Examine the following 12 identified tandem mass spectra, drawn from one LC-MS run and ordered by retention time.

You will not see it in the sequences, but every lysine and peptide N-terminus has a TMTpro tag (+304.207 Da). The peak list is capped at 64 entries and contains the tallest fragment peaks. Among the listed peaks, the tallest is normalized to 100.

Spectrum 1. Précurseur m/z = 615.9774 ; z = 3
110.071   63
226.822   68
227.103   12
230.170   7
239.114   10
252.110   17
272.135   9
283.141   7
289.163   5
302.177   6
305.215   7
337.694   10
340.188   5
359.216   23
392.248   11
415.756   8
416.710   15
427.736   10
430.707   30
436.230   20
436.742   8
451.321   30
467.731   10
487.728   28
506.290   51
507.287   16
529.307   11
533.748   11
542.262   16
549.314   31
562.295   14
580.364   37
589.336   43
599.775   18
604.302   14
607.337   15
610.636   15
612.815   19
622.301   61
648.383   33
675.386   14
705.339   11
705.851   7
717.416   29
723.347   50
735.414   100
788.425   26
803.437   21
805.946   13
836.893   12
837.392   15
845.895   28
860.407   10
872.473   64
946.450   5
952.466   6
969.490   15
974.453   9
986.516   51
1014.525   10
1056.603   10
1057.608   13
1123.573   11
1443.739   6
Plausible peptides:
  SDDTHNHSVLFNR (confidence 0.99)
PTMs: only the fixed ones
Interpreted peaks: H immonium 110.071 | TH internal 239.114 | HN internal 252.110 | y2-17 272.135 | y2 289.163 | whole tag 305.215 | b1 392.248 | y7-18^2 427.736 | b5^2 430.707 | y3 436.230 | y7^2 436.742 | b6^2 487.728 | y4 549.314 | y9^2 562.295 | b8^2 599.775 | y10^2 612.815 | b3 622.301 | y5 648.383 | b4-18 705.339 | b10^2 705.851 | b4 723.347 | y6 735.414 | b5 860.407 | y7 872.473 | a6 946.450 | y8-17 969.490 | b6 974.453 | y8 986.516 | y9 1123.573

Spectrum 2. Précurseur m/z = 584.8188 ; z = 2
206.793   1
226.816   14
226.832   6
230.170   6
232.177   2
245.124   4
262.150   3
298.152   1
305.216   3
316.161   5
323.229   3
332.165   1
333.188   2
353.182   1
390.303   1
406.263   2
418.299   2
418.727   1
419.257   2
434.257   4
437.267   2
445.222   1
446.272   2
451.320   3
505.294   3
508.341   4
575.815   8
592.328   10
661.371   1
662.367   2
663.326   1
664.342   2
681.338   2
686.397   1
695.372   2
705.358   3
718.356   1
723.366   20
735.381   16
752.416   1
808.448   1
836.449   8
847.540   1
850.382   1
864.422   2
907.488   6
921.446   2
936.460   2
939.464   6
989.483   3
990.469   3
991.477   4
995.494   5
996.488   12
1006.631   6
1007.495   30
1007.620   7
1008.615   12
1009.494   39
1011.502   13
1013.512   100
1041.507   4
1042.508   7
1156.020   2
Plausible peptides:
  EASMLASR (confidence 0.99)
PTMs: only the fixed ones
Interpreted peaks: y2-17 245.124 | y2 262.150 | whole tag 305.216 | y3-17 316.161 | SML internal 332.165 | y3 333.188 | a1 406.263 | b1 434.257 | y4 446.272 | b2 505.294 | parent-18^2 575.815 | b3 592.328 | y6 664.342 | a4 695.372 | b4-18 705.358 | y7-17 718.356 | b4 723.366 | y7 735.381 | b5 836.449 | b6 907.488

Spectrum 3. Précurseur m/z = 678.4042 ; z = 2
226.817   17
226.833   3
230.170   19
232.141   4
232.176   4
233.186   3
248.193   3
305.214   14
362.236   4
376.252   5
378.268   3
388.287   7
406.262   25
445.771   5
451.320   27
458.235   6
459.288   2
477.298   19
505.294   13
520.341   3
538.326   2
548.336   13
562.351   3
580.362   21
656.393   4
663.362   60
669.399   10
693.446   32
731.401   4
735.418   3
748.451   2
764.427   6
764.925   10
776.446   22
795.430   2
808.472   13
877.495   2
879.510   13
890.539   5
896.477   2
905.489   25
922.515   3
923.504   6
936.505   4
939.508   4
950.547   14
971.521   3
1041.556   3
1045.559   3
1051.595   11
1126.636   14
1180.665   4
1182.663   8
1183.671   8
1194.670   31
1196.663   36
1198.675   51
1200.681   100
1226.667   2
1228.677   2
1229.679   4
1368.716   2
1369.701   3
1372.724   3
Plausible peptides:
  TAADIEK (confidence 0.99)
PTMs: only the fixed ones
Interpreted peaks: whole tag 305.214 | a1 378.268 | b1 406.262 | y1 451.320 | b2-18 459.288 | b2 477.298 | a3 520.341 | b3 548.336 | y2-18 562.351 | y2 580.362 | b4 663.362 | parent-18^2 669.399 | y3 693.446 | a5 748.451 | b5 776.446 | y4 808.472 | a6 877.495 | y5 879.510 | b6 905.489 | y6 950.547

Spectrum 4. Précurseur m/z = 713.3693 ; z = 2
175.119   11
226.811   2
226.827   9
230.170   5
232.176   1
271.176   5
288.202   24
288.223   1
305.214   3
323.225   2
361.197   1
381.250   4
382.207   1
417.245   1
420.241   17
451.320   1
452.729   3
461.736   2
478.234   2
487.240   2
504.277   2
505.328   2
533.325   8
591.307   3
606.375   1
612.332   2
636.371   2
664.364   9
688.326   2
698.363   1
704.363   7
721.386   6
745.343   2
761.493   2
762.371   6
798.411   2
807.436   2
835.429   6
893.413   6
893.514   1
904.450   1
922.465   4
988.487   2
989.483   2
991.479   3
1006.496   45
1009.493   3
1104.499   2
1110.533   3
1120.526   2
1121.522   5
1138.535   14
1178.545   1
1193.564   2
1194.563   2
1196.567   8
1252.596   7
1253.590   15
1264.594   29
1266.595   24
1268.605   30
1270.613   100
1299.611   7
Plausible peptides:
  DLMGNSSELR (confidence 0.99)
PTMs: only the fixed ones
Interpreted peaks: y1 175.119 | y2-17 271.176 | y2 288.202 | whole tag 305.214 | y3 417.245 | b1 420.241 | y4 504.277 | a2 505.328 | b2 533.325 | y5 591.307 | a3 636.371 | b3 664.364 | y6-17 688.326 | parent-18^2 704.363 | b4 721.386 | y7-17 745.343 | y7 762.371 | a5 807.436 | b5 835.429 | y8 893.413 | b6-18 904.450 | b6 922.465 | y9-18 988.487 | y9-18 13C 989.483 | b7-18 991.479 | y9 1006.496 | b7 1009.493 | a8 1110.533 | b8-18 1120.526 | b8 1138.535

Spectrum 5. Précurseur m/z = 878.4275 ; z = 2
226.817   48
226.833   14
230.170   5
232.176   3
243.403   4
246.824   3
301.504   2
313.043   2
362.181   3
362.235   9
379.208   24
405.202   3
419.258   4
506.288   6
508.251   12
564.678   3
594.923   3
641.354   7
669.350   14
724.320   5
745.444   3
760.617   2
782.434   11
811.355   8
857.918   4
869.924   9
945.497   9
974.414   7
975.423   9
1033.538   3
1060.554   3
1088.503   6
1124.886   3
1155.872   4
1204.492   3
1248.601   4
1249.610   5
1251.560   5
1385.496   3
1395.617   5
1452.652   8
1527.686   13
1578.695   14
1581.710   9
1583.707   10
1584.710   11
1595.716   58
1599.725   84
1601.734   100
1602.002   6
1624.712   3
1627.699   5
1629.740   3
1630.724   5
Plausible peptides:
  GGSYIYSSEEGFR (confidence 0.99)
PTMs: only the fixed ones
Interpreted peaks: y3-17 362.181 | b1 362.235 | y3 379.208 | b2 419.258 | b3 506.288 | y4 508.251 | a4 641.354 | b4 669.350 | y6 724.320 | b5 782.434 | y7 811.355 | b6 945.497 | y8 974.414 | b9 1248.601 | b9 13C 1249.610

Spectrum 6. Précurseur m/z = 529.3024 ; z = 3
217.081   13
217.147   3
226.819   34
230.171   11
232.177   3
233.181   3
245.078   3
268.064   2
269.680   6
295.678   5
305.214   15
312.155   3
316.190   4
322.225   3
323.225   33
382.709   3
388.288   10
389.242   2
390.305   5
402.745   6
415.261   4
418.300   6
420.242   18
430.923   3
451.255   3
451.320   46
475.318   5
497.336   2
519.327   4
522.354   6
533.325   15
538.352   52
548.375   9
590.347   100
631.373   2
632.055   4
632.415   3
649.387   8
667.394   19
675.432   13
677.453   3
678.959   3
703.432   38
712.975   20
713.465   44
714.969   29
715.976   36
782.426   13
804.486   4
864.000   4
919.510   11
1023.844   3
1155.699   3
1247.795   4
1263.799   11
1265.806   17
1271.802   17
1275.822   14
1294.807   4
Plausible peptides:
  DLGLTDESK (confidence 0.99)
PTMs: only the fixed ones
Interpreted peaks: TD internal 217.081 | DE internal 245.078 | y2^2 269.680 | whole tag 305.214 | y4-18^2 382.709 | b1 420.242 | y1 451.320 | b2 533.325 | y2 538.352 | b3 590.347 | y3-18 649.387 | y3 667.394 | a4 675.432 | b4 703.432 | y4 782.426 | b5 804.486 | b6 919.510

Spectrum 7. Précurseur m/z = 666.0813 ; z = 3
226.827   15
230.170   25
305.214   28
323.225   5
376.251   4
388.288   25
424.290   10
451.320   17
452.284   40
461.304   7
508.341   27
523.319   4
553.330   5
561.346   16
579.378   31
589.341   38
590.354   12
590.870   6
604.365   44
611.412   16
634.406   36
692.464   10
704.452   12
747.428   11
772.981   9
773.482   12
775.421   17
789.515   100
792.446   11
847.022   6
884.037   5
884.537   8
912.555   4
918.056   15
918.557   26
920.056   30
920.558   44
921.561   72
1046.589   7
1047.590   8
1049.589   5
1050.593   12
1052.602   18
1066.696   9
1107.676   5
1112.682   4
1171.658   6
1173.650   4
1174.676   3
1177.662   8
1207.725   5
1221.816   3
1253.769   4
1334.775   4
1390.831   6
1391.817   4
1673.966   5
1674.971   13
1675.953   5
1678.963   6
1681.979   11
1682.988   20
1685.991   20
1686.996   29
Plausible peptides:
  FHWKPLAGK (confidence 0.99)
PTMs: only the fixed ones
Interpreted peaks: whole tag 305.214 | a1 424.290 | y1 451.320 | b1 452.284 | y2 508.341 | a2 561.346 | y3 579.378 | b2 589.341 | b4^2 604.365 | y6^2 611.412 | y4 692.464 | y7^2 704.452 | a3 747.428 | y8^2 772.981 | y8^2 13C 773.482 | b3 775.421 | y5 789.515 | b4 1207.725 | y6 1221.816

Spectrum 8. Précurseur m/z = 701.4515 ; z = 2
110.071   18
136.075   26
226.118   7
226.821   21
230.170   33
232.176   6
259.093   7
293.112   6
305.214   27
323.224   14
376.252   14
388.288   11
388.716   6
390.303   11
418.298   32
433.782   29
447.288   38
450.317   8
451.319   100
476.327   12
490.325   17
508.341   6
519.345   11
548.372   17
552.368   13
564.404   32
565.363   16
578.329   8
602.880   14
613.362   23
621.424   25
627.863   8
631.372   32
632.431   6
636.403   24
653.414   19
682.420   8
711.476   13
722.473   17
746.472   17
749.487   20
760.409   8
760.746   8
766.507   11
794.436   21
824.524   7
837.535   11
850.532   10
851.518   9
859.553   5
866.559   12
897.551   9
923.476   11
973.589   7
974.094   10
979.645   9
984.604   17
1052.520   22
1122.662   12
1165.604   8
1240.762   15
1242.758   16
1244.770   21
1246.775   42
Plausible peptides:
  LFALTTK (confidence 0.99)
PTMs: only the fixed ones
Interpreted peaks: whole tag 305.214 | a1 390.303 | b1 418.298 | y1 451.319 | y2 552.368 | b2 565.363 | b3 636.403 | y3 653.414 | b4 749.487 | y5 837.535 | b5 850.532 | y6 984.604
Probably mixed in: KEIPQWFIK, 3+, precursor 701.10. Ions: y2 564.404 | y3 711.476 | b2 866.559 | y4 897.551 | b3 979.645 | y6 1122.662

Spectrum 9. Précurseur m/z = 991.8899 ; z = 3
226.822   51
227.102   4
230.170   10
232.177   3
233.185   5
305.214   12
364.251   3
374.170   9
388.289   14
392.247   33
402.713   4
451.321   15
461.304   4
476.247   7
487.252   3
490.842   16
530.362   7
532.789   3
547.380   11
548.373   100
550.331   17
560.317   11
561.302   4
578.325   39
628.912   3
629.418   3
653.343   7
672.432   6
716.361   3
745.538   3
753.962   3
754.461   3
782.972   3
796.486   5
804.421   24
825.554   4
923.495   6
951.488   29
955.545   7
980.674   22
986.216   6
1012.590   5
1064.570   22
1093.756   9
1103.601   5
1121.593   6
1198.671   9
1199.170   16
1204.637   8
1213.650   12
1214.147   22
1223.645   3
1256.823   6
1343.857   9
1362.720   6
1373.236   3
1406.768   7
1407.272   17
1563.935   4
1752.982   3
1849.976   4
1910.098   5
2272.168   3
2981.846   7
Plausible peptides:
  SWPEFIGTTSGYSYIKPK (confidence 0.99)
PTMs: only the fixed ones
Interpreted peaks: PE internal 227.102 | whole tag 305.214 | a1 364.251 | PEF internal 374.170 | b1 392.247 | y1 451.321 | PEFI internal 487.252 | y3^2 490.842 | y2-18 530.362 | y4^2 547.380 | y2 548.373 | a2 550.331 | b2-18 560.317 | b2 578.325 | y5^2 628.912 | y5^2 13C 629.418 | y6^2 672.432 | y7^2 753.962 | y7^2 13C 754.461 | SYIK internal 796.486 | b4 804.421 | a5 923.495 | b5 951.488 | y12^2 955.545 | y3 980.674 | parent-17^3 986.216 | b6 1064.570 | y4 1093.756 | b7 1121.593 | y16^2 1198.671 | y16^2 13C 1199.170 | b8-18 1204.637 | b16^2 1213.650 | b16^2 13C 1214.147 | y5 1256.823 | y6 1343.857 | y8 1563.935 | y12 1910.098

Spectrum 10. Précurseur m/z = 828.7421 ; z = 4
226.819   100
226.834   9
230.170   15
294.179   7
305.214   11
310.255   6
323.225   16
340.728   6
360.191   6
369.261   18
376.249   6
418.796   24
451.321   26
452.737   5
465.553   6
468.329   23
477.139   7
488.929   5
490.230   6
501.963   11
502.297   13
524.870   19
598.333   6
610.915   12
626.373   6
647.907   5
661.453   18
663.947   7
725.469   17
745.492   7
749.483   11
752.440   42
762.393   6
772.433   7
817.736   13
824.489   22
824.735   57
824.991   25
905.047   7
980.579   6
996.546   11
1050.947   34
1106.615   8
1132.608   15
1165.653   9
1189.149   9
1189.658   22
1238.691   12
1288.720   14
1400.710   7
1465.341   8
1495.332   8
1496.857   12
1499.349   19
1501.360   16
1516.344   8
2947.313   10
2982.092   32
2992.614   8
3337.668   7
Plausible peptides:
  KVVITATQMLDSMIKNPRPTR (confidence 0.90)
PTMs: only the fixed ones
Interpreted peaks: whole tag 305.214 | b1^2 369.261 | b2^2 418.796 | b3^2 468.329 | y10^3 501.963 | y10^3 13C 502.297 | b4^2 524.870 | b6^2 610.915 | y5 626.373 | b8^2 725.469 | y10^2 752.440 | parent-17^4 824.489 | parent-17^4 13C 824.735 | parent-17^4 13C2 824.991 | b11^2 905.047 | b18^3 980.579 | y17^2 1132.608 | y18^2 1189.149 | y18^2 13C 1189.658 | y19^2 1238.691

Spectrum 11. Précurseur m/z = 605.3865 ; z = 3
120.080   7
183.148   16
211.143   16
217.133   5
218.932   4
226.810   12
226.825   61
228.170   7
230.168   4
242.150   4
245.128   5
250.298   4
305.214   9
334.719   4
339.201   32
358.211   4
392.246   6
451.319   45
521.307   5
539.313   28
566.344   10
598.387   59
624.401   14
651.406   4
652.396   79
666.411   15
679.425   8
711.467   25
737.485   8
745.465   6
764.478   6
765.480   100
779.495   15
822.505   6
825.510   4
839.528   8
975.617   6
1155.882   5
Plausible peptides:
  SFLLPIQLFK (confidence 0.99)
PTMs: only the fixed ones
Interpreted peaks: F immonium 120.080 | LP-28 internal 183.148 | LP internal 211.143 | IQ internal 242.150 | whole tag 305.214 | PIQ internal 339.201 | b1 392.246 | y1 451.319 | b2-18 521.307 | b2 539.313 | y2 598.387 | a3 624.401 | b3 652.396 | y3 711.467 | a4 737.485 | b4 765.480 | y4-17 822.505 | y4 839.528 | b6 975.617

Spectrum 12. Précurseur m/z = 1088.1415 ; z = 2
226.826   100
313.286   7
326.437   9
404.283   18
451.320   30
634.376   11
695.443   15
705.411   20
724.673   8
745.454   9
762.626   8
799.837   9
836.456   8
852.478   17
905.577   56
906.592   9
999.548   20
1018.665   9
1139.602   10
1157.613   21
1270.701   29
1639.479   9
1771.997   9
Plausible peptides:
  VTEAFFSALPLMLK (confidence 0.99)
PTMs: only the fixed ones
Interpreted peaks: b1 404.283 | y1 451.320 | b3 634.376 | y3 695.443 | b4 705.411 | b5 852.478 | y5 905.577 | b6 999.548 | y6 1018.665 | b8-18 1139.602 | b8 1157.613 | b9 1270.701 | y13 1771.997

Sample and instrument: Cleavage enzyme: trypsin. The peptides were measured on Orbitrap Fusion Lumos.